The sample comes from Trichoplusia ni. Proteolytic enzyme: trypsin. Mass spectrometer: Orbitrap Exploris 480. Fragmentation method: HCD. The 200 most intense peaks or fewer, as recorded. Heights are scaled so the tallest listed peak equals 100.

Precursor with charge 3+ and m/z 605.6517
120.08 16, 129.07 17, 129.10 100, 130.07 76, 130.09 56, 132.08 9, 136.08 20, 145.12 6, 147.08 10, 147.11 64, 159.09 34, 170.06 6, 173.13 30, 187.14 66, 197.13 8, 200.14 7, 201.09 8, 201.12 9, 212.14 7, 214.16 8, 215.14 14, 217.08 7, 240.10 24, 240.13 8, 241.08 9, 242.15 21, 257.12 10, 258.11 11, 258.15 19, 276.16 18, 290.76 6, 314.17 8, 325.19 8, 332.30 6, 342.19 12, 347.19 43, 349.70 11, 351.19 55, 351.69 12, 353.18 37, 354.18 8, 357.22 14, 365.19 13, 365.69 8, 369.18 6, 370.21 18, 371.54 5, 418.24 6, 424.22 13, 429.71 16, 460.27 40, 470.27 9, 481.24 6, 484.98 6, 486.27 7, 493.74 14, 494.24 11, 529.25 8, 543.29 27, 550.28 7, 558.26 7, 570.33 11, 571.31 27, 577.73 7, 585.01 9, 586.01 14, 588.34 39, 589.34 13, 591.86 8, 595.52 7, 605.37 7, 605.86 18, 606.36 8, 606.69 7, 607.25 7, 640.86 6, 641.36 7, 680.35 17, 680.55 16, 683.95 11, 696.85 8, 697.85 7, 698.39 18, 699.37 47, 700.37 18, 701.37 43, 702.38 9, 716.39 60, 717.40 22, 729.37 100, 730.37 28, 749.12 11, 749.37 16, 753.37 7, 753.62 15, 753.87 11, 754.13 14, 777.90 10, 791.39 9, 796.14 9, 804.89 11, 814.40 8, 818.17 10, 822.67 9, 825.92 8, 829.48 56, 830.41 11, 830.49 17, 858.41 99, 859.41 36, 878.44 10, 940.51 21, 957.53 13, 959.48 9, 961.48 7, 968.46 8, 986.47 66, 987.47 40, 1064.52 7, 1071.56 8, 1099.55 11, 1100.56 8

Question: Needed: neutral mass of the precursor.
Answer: The value is 1813.933 Da, the product of (m/z − 1.00728) and 3.

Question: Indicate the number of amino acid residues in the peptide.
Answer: Residue count: 15.

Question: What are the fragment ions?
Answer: 129.10 y1-H2O, 130.09 y1-NH3, 147.11 y1, 159.09 immonium W, 173.13 a2, 201.09 internal-AE, 201.12 b2, 214.16 internal-QL-CO, 240.10 internal-EQ-H2O, 242.15 internal-QL, 257.12 internal-QQ, 258.11 internal-EQ, 258.15 y2-H2O, 276.16 y2, 314.17 internal-LAE, 347.19 y3, 349.70 y6-H2O²⁺, 357.22 b3, 365.19 b6²⁺, 365.69 b6²⁺ iso1, 370.21 internal-QLQ, 429.71 b7²⁺, 460.27 y4, 470.27 y8-H2O²⁺, 486.27 b4, 493.74 b8²⁺, 494.24 b8²⁺ iso1, 529.25 internal-REGW, 543.29 b5, 550.28 b9²⁺, 570.33 y5-H2O, 571.31 y5-NH3, 588.34 y5, 589.34 y5 iso1, 698.39 y6-H2O, 699.37 y6-NH3, 700.37 y6-NH3 iso1, 701.37 a6, 702.38 a6 iso1, 716.39 y6, 717.40 y6 iso1, 729.37 b6, 730.37 b6 iso1, 825.92 b14-H2O²⁺, 829.48 y7, 830.49 y7 iso1, 858.41 b7, 859.41 b7 iso1, 940.51 y8-NH3, 957.53 y8, 968.46 b8-H2O, 986.47 b8, 987.47 b8 iso1, 1071.56 a9, 1099.55 b9, 1100.56 b9 iso1

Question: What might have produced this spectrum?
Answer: SLREGWEQLQQLAEK (confidence 99%)